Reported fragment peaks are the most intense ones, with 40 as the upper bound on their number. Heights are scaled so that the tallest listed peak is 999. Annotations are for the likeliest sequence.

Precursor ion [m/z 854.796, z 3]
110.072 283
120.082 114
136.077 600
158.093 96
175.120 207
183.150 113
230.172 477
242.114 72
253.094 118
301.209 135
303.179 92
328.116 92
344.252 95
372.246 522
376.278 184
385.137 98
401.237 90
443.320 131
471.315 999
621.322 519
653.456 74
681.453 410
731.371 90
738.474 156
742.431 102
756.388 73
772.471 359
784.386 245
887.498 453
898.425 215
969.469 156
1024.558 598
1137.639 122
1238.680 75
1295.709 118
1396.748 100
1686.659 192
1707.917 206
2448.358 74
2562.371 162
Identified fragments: 110.072: imm H, 158.093: y_1-NH3, 175.120: y_1, 230.172: whole tag, 253.094: int(HD), 301.209: b_1, 303.179: y_3, 328.116: int(PDD), 344.252: a_2, 372.246: b_2, 385.137: int(GPDD), 443.320: a_3, 471.315: b_3, 653.456: a_5, 681.453: b_5, 738.474: b_6, 772.471: y_8, 887.498: y_9, 1024.558: y_10, 1137.639: y_11, 1238.680: y_12, 1295.709: y_13, 1396.748: y_14, 2562.371: p
Top hit: [TMT6plex]-AAVPIGPDDTTGTLHDTLAALGAR
Match confidence: 0.99
Calculated monoisotopic mass: 2561.3652 Da
Matched intensity: 66%
Bond coverage: 14 of 23
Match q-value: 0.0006
From protein: Methionyl-tRNA formyltransferase (fmt, Q0K5G6)
Location: 166-189

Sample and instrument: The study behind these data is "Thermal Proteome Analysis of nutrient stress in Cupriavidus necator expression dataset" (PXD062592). Organism: Cupriavidus necator H16. Sample conditions: strain: H16; material: cells. Proteolysis: trypsin. Measured on Q Exactive. Fragment m/z values are singly charged equivalents where a charge could be assigned, and as recorded otherwise.